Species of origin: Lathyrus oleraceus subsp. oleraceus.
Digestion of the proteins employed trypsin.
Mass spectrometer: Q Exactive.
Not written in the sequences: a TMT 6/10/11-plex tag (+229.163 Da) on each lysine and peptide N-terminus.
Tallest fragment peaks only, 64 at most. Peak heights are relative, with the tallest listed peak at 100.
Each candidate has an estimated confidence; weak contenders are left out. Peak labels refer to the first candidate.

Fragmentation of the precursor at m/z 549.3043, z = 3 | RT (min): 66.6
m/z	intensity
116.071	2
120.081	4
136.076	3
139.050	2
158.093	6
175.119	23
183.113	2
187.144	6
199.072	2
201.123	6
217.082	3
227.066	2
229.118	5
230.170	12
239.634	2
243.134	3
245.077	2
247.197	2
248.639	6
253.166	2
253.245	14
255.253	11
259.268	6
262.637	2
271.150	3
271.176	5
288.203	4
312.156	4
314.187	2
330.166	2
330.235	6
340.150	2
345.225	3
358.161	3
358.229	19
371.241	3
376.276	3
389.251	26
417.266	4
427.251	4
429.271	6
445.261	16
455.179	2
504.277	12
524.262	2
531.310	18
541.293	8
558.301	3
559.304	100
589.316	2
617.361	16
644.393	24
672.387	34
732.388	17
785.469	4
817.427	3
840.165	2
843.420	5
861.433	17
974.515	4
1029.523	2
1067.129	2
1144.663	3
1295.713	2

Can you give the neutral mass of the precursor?
From (m/z − 1.00728) × 3 we get 1644.891 Da.

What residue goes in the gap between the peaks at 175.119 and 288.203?
A gap of 113.084 fits leucine or isoleucine (L/I), residue mass 113.084.

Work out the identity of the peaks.
y1-NH3: 158.093
y1: 175.119
int. DT-H2O: 199.072
int. DL-CO: 201.123
int. DT: 217.082
int. ED-H2O: 227.066
int. DL: 229.118
whole tag: 230.170
int. LE: 243.134
int. ED: 245.077
y2-NH3: 271.176
y2: 288.203
int. LDT-H2O: 312.156
int. LDT: 330.166
a1: 330.235
int. LED-H2O: 340.150
int. LED: 358.161
b1: 358.229
y3-H2O: 371.241
y3: 389.251
a2: 417.266
b2-H2O: 427.251
b2: 445.261
y4: 504.277
a3: 531.310
b3-H2O: 541.293
b3: 559.304
y5: 617.361
a4: 644.393
b4: 672.387
y6: 732.388
b5: 785.469
y7-H2O: 843.420
y7: 861.433
y8: 974.515

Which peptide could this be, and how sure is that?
{"QSNILEDLDTLR": "very strong, 99%"}

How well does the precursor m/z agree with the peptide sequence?
The deviation from the calculated m/z of 549.3035 is +1.5 ppm.

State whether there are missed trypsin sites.
Missed sites: 0.

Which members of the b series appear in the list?
b1, b2, b3, b4 and b5.